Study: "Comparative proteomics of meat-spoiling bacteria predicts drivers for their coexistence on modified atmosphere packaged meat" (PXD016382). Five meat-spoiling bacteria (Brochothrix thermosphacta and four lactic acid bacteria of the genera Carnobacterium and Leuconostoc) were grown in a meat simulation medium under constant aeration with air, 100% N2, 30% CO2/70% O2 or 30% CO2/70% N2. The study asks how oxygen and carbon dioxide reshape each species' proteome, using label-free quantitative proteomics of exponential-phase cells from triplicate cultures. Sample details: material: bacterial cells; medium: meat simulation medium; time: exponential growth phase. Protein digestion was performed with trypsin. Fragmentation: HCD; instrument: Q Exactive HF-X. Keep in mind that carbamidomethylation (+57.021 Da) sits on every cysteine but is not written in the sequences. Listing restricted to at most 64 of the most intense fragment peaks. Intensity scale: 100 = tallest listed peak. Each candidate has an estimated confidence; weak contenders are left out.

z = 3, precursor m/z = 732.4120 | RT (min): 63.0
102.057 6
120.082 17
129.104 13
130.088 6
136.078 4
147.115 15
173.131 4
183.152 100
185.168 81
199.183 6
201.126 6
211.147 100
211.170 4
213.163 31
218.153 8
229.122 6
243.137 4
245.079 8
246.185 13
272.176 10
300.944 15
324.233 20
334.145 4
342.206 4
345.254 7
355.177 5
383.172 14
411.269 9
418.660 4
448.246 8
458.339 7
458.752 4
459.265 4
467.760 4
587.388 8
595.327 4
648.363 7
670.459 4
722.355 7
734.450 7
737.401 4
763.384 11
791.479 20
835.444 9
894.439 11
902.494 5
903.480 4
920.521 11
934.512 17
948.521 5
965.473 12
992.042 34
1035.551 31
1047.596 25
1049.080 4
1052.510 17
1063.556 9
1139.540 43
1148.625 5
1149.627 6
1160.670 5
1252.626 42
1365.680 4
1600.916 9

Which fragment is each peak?
147.115 y1
246.185 y2
345.254 y3
173.131 y3(2+)
458.339 y4
587.388 y5
734.450 y6
791.479 y7
920.521 y8
1035.551 y9
1148.625 y10
1600.916 y14
992.042 y18(2+)
213.163 b2
595.327 b6
934.512 b9
467.760 b9(2+)
1047.596 b10
1160.670 b11
129.104 y1-18
130.088 y1-17
458.752 b9-18(2+)
185.168 a2
334.145 int. EGF
342.206 int. LLD
383.172 int. TGSH
102.057 E immonium
120.082 F immonium
1149.627 y10 iso1

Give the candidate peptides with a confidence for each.
VITGSHPIELLDEGFELVVK
Assignment confidence: 99%